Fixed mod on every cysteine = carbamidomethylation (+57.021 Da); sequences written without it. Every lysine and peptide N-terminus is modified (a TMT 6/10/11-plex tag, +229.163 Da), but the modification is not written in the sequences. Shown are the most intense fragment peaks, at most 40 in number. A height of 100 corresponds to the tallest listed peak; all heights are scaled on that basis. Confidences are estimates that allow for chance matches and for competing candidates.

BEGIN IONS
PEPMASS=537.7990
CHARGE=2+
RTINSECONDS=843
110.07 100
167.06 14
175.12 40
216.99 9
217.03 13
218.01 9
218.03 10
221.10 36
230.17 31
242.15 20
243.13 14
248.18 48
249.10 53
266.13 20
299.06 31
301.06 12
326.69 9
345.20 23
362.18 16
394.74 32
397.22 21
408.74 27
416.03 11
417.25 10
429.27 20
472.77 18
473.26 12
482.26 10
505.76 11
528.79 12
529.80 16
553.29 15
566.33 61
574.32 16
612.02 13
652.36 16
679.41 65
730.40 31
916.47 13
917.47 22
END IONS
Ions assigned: 175.12 y(1) +R, 730.40 y(6), 345.20 b(1) +D, 553.29 b(3) +HA, 652.36 b(4) +V, 326.69 b(4)²⁺, 528.79 precursor-H2O²⁺, 110.07 Imm-H, 230.17 whole tag
Call: DHAVFTR
Reliability: secure, 99%
Other candidates: nothing close
Monoisotopic mass: 1073.5821 Da
Share of listed intensity explained: 29%
Bond coverage: 4 of 6
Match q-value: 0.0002
Source protein: DnaJ homolog subfamily A member 1 (Dnaja1, P63036)
Position in protein: 247-253
Order not fixed by the main ion series: H2-A3, F5-T6

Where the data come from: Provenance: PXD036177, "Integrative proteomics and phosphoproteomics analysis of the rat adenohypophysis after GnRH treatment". The sample was prepared from Rattus norvegicus. Sample conditions: material: adenohypophysis; multiplexed conditions: negative control and GnRH (gonadorelin) treated. The proteins had been digested by trypsin. Spectra were acquired by HCD fragmentation; the instrument was Q Exactive HF.